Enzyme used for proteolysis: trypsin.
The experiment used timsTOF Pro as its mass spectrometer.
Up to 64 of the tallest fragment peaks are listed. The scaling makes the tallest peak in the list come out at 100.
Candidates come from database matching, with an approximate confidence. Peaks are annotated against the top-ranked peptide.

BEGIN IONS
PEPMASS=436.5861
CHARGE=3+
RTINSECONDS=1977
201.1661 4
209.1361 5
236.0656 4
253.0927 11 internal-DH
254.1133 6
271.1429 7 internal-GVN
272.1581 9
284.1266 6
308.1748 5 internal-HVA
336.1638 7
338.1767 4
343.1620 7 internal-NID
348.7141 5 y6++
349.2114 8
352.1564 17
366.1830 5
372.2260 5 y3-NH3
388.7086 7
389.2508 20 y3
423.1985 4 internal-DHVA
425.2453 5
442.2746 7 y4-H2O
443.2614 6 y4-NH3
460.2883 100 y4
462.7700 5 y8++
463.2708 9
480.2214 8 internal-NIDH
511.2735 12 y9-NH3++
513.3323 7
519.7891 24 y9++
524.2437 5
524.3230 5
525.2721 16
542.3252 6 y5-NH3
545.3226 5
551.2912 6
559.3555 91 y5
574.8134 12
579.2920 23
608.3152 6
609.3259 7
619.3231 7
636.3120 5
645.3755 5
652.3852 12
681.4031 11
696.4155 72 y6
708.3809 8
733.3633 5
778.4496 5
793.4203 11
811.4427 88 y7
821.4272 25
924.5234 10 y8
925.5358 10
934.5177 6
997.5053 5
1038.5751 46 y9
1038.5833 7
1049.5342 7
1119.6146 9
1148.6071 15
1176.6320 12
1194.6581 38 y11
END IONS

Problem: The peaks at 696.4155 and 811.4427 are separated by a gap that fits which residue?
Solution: For a gap of 115.0272, the match is aspartate (D), with residue mass 115.0269.

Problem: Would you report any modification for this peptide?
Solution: No, nothing to report.

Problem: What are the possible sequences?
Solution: {"LGVNIDHVATIR": "high, 99%"}

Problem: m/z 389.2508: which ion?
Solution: m/z 389.2508 is identified as y3, representing the last 3 residues (TIR), charge 1+.

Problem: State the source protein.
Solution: Pyridoxine 5'-phosphate synthase (pdxJ, B8H623), residues 5 to 16.

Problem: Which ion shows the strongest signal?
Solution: At m/z 460.2883 the ion is y4, which denotes the last 4 residues (ATIR), charge 1+.

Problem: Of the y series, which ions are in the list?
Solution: y3, y4, y5, y6, y7, y8, y9 and y11.